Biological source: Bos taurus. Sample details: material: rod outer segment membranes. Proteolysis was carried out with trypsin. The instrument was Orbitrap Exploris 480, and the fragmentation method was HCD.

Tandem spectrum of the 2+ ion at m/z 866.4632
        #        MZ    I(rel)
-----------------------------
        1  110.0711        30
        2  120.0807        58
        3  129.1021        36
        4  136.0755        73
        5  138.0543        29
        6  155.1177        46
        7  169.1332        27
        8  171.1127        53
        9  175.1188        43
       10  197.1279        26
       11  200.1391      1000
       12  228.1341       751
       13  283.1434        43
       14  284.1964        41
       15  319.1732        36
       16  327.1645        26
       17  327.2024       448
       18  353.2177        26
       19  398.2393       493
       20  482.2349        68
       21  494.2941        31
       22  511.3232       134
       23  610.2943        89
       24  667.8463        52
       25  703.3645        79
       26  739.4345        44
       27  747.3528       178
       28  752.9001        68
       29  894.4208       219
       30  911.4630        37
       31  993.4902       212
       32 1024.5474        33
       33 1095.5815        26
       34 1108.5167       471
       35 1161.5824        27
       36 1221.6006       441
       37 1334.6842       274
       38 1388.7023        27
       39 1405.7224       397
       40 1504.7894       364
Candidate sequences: {"(cam)-AVVALIDVFHQYSGR": "favoured"}
Precursor neutral mass: 1730.912 Da
What each peak is:
y1 +R 175.1188
y3 +SG 319.1732
y4 +Y 482.2349
y5 +Q 610.2943
y6 +H 747.3528
y7 +F 894.4208
y8 +V 993.4902
y9 +D 1108.5167
y10 +I 1221.6006
y11 +L 1334.6842
y11^2 667.8463
y12 +A 1405.7224
y12^2 703.3645
y13 +V 1504.7894
y13^2 752.9001
b2 +(cam)-AV 228.1341
b3 +V 327.2024
b4 +A 398.2393
b5 +L 511.3232
b7 +ID 739.4345
y12-17 1388.7023
a2 200.1391
VA internal 171.1127
VAL internal 284.1964
Imm-H 110.0711
Imm-F 120.0807
Imm-Y 136.0755